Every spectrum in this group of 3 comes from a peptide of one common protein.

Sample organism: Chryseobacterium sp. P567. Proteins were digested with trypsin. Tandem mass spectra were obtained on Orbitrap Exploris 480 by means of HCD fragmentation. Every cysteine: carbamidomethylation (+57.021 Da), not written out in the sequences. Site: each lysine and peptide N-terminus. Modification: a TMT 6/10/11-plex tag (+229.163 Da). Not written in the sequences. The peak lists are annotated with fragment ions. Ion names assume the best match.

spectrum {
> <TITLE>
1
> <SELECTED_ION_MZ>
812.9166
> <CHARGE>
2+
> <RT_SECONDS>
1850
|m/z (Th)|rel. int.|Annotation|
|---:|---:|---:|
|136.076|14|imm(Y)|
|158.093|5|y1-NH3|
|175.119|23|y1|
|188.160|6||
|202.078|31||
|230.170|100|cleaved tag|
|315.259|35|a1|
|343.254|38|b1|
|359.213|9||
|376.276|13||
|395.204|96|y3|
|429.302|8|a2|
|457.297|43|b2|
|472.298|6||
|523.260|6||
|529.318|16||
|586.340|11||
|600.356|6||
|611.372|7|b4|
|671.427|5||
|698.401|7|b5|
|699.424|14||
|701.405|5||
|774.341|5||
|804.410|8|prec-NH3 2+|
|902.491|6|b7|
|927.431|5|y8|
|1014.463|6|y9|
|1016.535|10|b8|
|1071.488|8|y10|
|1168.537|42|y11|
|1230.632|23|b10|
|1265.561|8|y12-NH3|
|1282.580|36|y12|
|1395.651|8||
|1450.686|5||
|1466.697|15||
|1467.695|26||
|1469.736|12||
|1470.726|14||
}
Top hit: INPGSFGNVDGYR
Reliability: very strong, 99%

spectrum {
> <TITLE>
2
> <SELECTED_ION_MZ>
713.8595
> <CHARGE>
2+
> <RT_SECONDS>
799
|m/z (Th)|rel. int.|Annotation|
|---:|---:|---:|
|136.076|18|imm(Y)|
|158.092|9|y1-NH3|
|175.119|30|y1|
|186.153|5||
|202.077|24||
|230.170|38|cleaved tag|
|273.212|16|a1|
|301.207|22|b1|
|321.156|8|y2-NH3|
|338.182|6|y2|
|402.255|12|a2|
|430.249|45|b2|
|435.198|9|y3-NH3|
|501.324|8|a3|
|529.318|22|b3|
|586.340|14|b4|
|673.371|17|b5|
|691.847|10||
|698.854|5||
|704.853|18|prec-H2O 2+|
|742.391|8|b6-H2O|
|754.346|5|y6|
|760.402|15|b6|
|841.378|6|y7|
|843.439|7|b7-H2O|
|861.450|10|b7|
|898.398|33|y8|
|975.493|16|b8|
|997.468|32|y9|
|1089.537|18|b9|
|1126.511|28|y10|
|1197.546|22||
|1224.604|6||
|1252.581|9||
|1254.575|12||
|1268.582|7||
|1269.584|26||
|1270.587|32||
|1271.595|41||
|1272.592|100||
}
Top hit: AEVGSSTNNYR
Reliability: very strong, 99%

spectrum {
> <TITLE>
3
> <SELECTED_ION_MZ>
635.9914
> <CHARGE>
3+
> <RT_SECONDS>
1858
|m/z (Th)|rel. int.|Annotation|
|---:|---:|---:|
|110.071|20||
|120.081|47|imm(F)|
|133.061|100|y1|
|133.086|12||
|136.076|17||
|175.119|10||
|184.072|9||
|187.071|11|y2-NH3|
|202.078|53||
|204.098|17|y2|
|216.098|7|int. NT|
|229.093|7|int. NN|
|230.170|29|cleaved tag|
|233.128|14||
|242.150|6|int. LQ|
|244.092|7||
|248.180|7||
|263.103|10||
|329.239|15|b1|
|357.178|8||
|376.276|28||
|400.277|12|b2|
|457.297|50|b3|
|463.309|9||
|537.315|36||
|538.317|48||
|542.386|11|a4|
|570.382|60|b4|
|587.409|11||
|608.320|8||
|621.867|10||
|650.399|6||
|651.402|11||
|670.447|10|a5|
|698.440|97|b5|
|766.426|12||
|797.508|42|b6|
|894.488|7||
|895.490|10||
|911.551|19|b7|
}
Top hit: VAGLQVNTNNNFGGSAN
Reliability: very strong, 99%

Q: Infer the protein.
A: SusC/RagA family TonB-linked outer membrane protein (AOB46_06790, A0A0N0IX52, Chryseobacterium indologenes).

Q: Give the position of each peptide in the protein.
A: VAGLQVNTNNNFGGSAN (80-96), AEVGSSTNNYR (616-626), INPGSFGNVDGYR (879-891).

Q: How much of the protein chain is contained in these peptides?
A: Coverage 4% (41/982 residues).